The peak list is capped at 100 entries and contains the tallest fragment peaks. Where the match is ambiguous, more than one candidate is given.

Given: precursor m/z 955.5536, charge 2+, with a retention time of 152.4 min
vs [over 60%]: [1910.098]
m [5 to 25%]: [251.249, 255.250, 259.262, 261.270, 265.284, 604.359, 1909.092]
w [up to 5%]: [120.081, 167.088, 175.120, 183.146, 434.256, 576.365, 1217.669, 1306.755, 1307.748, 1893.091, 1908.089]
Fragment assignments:
| m/z | ion |
|---|---|
| 175.120 | y1 |
| 434.256 | b1 |
| 576.365 | a3 |
| 604.359 | b3 |
| 1306.755 | y12 |
| 1307.748 | y12 isotope |
| 1910.098 | prec |
Potential peptides:
#1 [TMTpro]-EGLPPILNALEVQGR (tentative)

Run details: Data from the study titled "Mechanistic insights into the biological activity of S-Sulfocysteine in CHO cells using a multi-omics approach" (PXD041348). Biological source: Cricetulus griseus. The sample: run type: fraction series; strain: CHO-K1 GS; material: cells; extract: tryptic peptides, high pH reversed-phase fraction; fraction: fraction 3. Digestion protease: trypsin. Measurements were performed with timsTOF Pro as the instrument.